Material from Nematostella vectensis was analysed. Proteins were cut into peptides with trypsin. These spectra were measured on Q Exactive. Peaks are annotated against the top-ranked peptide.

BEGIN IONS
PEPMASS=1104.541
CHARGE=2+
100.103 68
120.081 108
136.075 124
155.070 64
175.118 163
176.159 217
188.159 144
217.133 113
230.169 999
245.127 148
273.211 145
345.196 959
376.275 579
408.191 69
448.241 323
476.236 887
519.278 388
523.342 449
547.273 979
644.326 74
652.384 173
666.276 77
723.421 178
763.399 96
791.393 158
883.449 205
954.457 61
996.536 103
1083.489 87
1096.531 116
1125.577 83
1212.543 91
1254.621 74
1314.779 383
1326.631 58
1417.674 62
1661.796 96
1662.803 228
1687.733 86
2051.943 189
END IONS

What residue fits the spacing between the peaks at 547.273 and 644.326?
Difference 97.053, in line with proline (P) (residue mass 97.053).

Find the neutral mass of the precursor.
Taking the proton mass 1.00728 off the m/z and then multiplying by 2 gives 2207.067 Da.

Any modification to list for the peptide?
The answer is yes: a TMT 6/10/11-plex tag on the N-terminus, carbamidomethylation on C10 and a TMT 6/10/11-plex tag on K14.

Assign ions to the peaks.
376.28 y1 +K(tmt)
523.34 y2 +F
652.38 y3 +E
723.42 y4 +A
883.45 y5 +C(cam)
996.54 y6 +L
1125.58 y7 +E
1254.62 y8 +E
1417.67 y9 +Y
1661.80 y11 +PF
345.20 b1 +(tmt)-D
476.24 b2 +M
547.27 b3 +A
644.33 b4 +P
791.39 b5 +F
954.46 b6 +Y
1083.49 b7 +E
1212.54 b8 +E
448.24 a2
519.28 a3
763.40 a5
217.13 PF-CO internal
245.13 PF internal
408.19 PFY internal
666.28 PFYEE internal
120.08 imm(F)
136.08 imm(Y)
230.17 tag ion

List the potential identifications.
  (tmt)-DMAPFYEELC(cam)AEFK(tmt)	almost certain, 99%